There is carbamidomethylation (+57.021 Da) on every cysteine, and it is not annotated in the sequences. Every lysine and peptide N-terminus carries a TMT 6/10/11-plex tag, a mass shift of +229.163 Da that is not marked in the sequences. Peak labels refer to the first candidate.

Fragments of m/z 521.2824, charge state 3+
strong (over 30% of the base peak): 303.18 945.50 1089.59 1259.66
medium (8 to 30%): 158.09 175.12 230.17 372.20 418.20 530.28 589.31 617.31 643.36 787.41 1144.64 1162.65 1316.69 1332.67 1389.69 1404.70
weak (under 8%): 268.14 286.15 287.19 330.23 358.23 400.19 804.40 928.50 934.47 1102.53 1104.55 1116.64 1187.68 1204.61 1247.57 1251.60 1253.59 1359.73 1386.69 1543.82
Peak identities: 158.09 = y1-NH3, 175.12 = y1, 230.17 = intact tag, 286.15 = y3-NH3, 287.19 = b1, 303.18 = y3, 330.23 = a2, 358.23 = b2, 400.19 = y4-H2O, 418.20 = y4, 530.28 = b4, 589.31 = a5, 617.31 = b5, 643.36 = P[+15.9949]GKD internal, 928.50 = y7-NH3, 1089.59 = y9, 1116.64 = a8, 1144.64 = b8, 1204.61 = y10, 1259.66 = b9, 1316.69 = b10
Leading candidate: GADGSP[+15.9949]GKDGAR
Reliability: 0.75

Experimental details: Sample origin: Mus musculus. The sample: strain: C57BL/6J; genotype: wild type. Proteolysis: trypsin. Acquisition instrument: Orbitrap Fusion Lumos.